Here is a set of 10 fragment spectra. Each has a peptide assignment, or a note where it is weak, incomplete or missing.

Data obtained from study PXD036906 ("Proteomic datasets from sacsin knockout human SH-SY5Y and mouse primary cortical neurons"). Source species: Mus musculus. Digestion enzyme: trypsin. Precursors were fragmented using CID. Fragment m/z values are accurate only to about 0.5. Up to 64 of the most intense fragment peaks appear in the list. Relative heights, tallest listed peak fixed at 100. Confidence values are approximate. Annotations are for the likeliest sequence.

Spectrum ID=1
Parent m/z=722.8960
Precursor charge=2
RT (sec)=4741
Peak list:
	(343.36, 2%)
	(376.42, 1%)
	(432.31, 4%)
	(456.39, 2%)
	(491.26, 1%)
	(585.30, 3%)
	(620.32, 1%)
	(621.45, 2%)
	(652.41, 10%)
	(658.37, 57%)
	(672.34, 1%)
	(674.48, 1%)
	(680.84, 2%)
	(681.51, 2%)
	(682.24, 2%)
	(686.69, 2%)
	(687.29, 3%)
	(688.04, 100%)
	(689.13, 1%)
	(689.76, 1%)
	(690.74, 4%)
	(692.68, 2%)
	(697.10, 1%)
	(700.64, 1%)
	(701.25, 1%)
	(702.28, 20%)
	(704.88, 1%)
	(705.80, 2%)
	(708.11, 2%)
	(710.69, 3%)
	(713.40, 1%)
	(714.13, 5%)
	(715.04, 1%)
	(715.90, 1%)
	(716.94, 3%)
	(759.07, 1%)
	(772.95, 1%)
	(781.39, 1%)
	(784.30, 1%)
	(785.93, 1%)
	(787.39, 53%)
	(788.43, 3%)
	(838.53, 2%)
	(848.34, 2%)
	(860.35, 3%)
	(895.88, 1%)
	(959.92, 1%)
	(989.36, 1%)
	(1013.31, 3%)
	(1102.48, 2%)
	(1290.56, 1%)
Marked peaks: 432.31 y4+ | 658.37 y6+ | 860.35 y8+ | 1102.48 y10+ | 585.30 b3+ | 787.39 b5+ | 1013.31 b7+ | 714.13 precursor-H2O++ | 788.43 b5+ M+1
Potential peptides:
* [TMT6plex]-LLESDPESIGR (99%)
Formula: C59[13C]4H106N15[15N]O22

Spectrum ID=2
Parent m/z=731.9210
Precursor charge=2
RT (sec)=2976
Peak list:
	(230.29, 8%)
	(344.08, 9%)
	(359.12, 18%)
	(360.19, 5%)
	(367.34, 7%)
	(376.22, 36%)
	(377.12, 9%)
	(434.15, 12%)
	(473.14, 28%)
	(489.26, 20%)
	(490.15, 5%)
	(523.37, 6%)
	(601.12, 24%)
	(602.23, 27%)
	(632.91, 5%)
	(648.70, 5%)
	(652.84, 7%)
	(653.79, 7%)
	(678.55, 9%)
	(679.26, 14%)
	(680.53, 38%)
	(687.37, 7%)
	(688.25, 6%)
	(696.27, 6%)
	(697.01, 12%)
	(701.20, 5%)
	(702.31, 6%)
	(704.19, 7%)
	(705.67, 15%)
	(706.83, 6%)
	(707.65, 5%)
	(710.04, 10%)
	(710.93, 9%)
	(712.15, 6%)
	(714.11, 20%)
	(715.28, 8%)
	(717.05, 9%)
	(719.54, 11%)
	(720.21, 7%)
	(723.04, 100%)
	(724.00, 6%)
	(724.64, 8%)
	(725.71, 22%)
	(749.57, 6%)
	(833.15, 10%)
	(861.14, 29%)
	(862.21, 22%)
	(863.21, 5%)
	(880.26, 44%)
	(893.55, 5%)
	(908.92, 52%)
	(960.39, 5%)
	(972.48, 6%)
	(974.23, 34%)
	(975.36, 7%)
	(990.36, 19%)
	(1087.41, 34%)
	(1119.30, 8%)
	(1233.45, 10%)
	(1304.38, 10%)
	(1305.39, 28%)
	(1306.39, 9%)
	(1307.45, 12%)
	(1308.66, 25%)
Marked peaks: 376.22 y1+ | 489.26 y2+ | 602.23 y3+ | 990.36 y6+ | 1119.30 y7+ | 344.08 b1+ | 473.14 b2+ | 601.12 b3+ | 861.14 b5+ | 974.23 b6+ | 1087.41 b7+ | 359.12 y1-NH3+ | 972.48 y6-H2O+ | 714.11 b4-H2O+ | 704.19 a4+ | 723.04 precursor-H2O++ | 360.19 y1-NH3+ M+1 | 377.12 y1+ M+1 | 490.15 y2+ M+1 | 715.28 b4-H2O+ M+1 | 975.36 b6+ M+1
Potential peptides:
* [TMT6plex]-NEQMELIK[TMT6plex] (95%)
Formula: C58[13C]8H113N13[15N]2O19S

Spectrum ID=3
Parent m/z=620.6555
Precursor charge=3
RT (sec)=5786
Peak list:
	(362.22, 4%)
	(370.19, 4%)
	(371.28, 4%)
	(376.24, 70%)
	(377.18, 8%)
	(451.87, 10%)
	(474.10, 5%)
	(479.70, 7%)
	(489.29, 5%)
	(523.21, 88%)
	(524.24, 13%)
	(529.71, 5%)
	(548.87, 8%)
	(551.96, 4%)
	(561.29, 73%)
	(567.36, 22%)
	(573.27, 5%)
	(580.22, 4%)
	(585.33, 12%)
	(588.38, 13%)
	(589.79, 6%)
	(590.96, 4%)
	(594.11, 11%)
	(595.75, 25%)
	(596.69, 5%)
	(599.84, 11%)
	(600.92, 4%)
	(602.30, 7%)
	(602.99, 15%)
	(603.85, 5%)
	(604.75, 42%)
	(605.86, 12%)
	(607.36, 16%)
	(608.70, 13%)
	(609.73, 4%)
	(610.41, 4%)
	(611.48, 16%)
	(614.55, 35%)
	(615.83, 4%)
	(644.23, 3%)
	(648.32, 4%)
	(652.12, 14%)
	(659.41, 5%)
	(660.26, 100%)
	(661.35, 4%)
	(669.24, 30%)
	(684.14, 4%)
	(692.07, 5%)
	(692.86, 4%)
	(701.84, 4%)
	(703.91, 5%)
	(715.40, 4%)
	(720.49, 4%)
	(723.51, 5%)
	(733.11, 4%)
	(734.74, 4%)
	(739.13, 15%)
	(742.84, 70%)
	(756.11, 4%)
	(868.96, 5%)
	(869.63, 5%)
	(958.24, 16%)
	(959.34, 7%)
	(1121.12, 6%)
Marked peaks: 376.24 y1+ | 523.21 y2+ | 652.12 y3+ | 739.13 y4+ | 451.87 y5++ | 474.10 b2+ | 958.24 b6+ | 479.70 b6++ | 561.29 b7++ | 604.75 b8++ | 669.24 b9++ | 742.84 b10++ | 595.75 b8-H2O++ | 660.26 b9-H2O++ | 614.55 precursor-H2O+++ | 377.18 y1+ M+1 | 524.24 y2+ M+1 | 959.34 b6+ M+1
Potential peptides:
* [TMT6plex]-IMPEEEYSEFK[TMT6plex] (99%)
Formula: C79[13C]8H132N14[15N]2O26S

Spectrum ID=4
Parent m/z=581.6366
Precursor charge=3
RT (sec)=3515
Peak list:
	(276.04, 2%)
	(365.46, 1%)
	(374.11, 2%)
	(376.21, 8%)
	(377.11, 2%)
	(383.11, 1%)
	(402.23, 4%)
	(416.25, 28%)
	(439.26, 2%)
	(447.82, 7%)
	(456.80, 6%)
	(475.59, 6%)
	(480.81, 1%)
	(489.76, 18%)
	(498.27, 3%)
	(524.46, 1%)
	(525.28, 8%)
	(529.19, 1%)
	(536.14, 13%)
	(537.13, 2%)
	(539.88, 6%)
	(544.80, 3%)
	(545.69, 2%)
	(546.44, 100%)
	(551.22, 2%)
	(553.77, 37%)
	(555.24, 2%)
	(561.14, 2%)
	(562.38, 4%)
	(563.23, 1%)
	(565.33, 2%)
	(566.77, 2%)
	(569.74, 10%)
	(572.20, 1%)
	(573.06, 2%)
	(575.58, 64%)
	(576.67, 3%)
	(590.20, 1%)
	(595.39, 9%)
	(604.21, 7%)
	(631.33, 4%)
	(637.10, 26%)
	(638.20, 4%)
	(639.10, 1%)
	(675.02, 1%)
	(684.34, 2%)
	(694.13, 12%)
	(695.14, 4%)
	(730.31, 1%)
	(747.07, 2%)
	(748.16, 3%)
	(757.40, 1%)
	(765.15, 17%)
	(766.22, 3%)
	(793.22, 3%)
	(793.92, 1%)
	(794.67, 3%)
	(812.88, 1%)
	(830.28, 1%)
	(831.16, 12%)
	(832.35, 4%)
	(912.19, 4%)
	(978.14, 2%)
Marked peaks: 376.21 y1+ | 536.14 y2+ | 637.10 y3+ | 765.15 y4+ | 912.19 y5+ | 525.28 y6++ | 694.13 b4+ | 831.16 b5+ | 416.25 b5++ | 978.14 b6+ | 489.76 b6++ | 553.77 b7++ | 604.21 b8++ | 748.16 y4-NH3+ | 595.39 b8-H2O++ or b8-NH3++ | 575.58 precursor-H2O+++ | 377.11 y1+ M+1 | 537.13 y2+ M+1 | 638.20 y3+ M+1 | 695.14 b4+ M+1 | 766.22 y4+ M+1 | 832.35 b5+ M+1
Potential peptides:
* [TMT6plex]-TFTDHFQTC[Carbamidomethyl]K[TMT6plex] (98%)
Formula: C72[13C]8H121N17[15N]2O22S

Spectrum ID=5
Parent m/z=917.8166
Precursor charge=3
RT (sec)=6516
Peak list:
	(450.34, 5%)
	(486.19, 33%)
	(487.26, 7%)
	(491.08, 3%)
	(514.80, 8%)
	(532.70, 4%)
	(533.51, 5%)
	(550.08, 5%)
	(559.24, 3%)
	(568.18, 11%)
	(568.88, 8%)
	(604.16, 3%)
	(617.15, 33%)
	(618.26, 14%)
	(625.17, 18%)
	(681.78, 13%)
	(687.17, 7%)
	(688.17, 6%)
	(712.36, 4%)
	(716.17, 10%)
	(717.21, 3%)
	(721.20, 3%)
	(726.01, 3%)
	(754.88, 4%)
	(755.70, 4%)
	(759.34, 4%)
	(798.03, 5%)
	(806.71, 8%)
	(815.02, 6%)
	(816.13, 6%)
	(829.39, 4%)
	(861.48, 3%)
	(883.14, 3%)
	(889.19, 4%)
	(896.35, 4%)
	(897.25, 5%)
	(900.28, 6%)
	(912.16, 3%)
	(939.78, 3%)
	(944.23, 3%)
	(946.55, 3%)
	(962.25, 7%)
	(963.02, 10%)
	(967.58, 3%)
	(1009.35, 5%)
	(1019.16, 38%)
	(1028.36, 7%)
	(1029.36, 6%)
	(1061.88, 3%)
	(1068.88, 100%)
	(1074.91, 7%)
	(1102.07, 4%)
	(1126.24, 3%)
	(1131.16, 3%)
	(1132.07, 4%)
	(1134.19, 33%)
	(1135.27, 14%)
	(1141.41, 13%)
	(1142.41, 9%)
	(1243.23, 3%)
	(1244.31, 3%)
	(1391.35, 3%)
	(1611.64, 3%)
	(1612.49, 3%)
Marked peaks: 559.24 b3+ | 759.34 b5+ | 568.18 b9++ | 625.17 b10++ | 681.78 b11++ | 754.88 b12++ | 896.35 y7-H2O+
Potential peptides:
* [TMT6plex]-TEVSLSAFALLFSELVQHC[Carbamidomethyl]QSR (90%)
Formula: C119[13C]4H196N31[15N]O37S

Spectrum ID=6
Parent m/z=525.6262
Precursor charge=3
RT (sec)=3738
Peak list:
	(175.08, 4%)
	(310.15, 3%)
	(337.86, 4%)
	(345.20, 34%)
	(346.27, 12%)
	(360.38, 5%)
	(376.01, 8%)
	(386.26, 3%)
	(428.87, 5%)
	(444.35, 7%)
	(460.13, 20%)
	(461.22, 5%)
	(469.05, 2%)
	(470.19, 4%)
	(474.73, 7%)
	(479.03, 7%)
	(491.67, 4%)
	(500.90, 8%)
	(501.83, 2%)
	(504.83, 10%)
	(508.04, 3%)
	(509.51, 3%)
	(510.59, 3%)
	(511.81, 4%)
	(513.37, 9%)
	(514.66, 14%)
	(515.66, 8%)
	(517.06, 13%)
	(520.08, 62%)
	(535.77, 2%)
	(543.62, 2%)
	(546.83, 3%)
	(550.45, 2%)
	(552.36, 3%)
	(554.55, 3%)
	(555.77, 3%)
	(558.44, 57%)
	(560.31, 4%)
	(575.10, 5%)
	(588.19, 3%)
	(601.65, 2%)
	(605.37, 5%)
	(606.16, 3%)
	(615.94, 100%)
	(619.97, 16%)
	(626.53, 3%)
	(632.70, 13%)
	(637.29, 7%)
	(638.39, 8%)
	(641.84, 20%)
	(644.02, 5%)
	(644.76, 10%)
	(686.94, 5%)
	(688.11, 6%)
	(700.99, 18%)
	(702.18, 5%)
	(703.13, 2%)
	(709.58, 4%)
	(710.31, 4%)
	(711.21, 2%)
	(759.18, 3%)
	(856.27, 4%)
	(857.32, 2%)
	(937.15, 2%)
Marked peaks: 175.08 y1+ | 345.20 y3+ | 460.13 y4+ | 575.10 y5+ | 759.18 y7+ | 856.27 y8+ | 428.87 y8++ | 386.26 b1+ | 444.35 b5++ | 500.90 b6++ | 558.44 b7++ | 615.94 b8++ | 644.76 b9++ | 700.99 b10++ | 461.22 y4+ M+1 | 857.32 y8+ M+1
Potential peptides:
* [TMT6plex]-RFWPAIDDGLR (99%)
Formula: C70[13C]4H112N19[15N]O18

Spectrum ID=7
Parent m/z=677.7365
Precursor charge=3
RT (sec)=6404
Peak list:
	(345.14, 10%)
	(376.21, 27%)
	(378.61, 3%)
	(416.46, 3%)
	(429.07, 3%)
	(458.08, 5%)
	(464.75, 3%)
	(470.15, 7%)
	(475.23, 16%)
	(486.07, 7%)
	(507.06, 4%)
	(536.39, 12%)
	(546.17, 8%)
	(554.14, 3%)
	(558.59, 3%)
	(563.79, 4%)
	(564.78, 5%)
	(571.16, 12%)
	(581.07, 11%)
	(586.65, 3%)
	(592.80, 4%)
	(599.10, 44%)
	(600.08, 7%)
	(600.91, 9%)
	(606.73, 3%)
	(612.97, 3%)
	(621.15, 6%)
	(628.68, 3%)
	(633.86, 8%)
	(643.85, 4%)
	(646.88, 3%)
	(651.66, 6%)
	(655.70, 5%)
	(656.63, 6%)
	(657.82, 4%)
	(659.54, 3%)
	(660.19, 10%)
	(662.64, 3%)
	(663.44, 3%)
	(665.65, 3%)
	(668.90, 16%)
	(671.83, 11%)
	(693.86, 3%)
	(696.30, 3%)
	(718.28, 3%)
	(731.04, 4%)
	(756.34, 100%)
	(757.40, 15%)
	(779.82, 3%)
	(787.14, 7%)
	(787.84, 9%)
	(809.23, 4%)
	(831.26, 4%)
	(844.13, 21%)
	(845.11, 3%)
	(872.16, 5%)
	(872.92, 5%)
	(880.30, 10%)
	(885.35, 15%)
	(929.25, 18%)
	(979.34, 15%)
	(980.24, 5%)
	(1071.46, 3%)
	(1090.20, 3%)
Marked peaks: 345.14 y3+ | 571.16 y5+ | 600.91 y10++ | 718.28 b4+ | 787.84 b11++ | 844.13 b12++ | 929.25 b14++ | 671.83 precursor-H2O+++
Potential peptides:
* [TMT6plex]-NFINLPIYQQLLGLR (90%)
Formula: C93[13C]4H156N23[15N]O23

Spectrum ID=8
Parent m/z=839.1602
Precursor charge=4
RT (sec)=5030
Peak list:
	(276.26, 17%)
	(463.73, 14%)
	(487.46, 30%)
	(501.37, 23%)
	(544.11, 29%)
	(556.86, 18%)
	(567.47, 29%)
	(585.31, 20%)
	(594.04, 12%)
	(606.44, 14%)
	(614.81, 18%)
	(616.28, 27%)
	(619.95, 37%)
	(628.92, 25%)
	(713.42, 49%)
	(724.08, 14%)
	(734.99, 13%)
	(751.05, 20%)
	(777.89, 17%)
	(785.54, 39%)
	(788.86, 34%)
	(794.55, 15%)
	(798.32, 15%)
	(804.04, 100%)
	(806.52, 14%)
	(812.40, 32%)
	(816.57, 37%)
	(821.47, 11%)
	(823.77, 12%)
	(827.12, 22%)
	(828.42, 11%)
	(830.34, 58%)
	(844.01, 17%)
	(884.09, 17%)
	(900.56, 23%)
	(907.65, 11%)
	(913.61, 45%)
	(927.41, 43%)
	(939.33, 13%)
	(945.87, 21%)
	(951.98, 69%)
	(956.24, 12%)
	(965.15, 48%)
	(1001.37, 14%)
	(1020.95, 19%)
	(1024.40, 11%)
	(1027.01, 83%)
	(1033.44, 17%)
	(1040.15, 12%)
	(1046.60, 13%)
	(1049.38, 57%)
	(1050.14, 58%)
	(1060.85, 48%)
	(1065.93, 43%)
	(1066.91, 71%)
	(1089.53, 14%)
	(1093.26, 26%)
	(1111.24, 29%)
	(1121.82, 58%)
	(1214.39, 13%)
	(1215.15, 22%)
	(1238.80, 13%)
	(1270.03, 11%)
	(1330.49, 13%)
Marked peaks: 276.26 y2+ | 616.28 y5+ | 487.46 y6++ | 567.47 y7++ | 713.42 y9++ | 777.89 y10++ | 884.09 y12++ | 927.41 y13++ | 1001.37 y14++ | 1049.38 y15++ | 1093.26 y16++ | 1121.82 y17++ | 951.98 y21+++ | 501.37 b2+ | 798.32 b4+ | 463.73 b5++ | 585.31 b7++ | 628.92 b8++ | 751.05 b10++ | 844.01 b12++ | 900.56 b13++ | 965.15 b14++ | 1046.60 b15++ | 1111.24 b16++ | 913.61 b18+++ | 1027.01 b21+++ | 1060.85 b22+++ | 785.54 b11-H2O++ | 556.86 b6++ or y11+++ | 794.55 b11++ or b17+++
Potential peptides:
* [TMT6plex]-RDHC[Carbamidomethyl]QWGSPFSVIEYEC[Carbamidomethyl]K[TMT6plex]PNETR (99%)
Formula: C140[13C]8H223N39[15N]2O44S2

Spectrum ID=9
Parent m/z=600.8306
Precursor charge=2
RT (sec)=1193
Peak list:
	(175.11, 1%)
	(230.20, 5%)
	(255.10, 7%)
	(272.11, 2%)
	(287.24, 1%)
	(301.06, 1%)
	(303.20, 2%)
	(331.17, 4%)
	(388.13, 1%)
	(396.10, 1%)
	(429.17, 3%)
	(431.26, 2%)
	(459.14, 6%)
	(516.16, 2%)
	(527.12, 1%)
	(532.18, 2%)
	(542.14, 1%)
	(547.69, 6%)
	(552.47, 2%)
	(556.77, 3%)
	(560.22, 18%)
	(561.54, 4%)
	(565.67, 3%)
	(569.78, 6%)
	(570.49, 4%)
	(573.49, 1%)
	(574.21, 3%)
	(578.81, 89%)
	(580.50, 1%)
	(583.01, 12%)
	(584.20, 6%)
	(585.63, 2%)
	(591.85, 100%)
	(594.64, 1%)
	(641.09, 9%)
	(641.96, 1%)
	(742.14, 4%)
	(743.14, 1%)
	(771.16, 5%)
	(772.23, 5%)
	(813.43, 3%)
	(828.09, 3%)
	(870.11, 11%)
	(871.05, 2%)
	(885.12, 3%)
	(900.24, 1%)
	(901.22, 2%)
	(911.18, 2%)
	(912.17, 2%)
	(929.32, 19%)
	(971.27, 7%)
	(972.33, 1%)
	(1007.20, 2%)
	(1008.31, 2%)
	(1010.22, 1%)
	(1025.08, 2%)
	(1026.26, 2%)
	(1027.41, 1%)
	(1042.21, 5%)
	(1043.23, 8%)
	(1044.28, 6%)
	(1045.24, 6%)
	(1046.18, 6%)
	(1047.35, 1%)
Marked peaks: 272.11 y2+ | 641.09 y6+ | 742.14 y7+ | 813.43 y8+ | 870.11 y9+ | 331.17 b1+ | 459.14 b3+ | 560.22 b4+ | 771.16 b6+ | 828.09 b7+ | 929.32 b8+ | 255.10 y2-NH3+ | 591.85 precursor-H2O++ | 641.96 y6+ M+1 | 743.14 y7+ M+1 | 871.05 y9+ M+1
Potential peptides:
* [TMT6plex]-TGATPNGTPR (99%)
Formula: C47[13C]4H86N15[15N]O17

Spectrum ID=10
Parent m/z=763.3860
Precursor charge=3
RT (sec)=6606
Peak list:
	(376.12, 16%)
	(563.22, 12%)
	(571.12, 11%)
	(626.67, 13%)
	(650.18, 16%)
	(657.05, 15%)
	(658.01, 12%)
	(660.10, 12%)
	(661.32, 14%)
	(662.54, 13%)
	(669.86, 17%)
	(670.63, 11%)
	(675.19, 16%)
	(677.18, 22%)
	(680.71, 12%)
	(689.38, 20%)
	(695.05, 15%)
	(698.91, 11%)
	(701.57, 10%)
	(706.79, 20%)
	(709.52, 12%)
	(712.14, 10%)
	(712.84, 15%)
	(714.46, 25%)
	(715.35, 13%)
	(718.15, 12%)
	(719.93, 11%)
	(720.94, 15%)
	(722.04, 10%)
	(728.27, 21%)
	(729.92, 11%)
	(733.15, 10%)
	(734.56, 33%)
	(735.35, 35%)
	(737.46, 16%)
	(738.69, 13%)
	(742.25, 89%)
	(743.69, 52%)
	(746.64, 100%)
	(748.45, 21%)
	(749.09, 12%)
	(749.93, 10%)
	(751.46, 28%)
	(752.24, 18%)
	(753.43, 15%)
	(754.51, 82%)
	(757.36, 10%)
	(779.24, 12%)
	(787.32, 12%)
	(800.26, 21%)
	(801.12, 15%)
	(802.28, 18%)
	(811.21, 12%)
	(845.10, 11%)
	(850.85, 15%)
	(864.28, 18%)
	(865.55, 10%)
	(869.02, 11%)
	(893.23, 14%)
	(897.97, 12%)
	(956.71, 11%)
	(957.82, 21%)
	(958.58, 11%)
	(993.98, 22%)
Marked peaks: 689.38 y6+ | 802.28 y7+ | 735.35 b5+ | 743.69 b12++
Potential peptides:
* [TMT6plex]-GM[Oxidation]DVSFSGILSFIEDAAQR (60%)
* other (40%)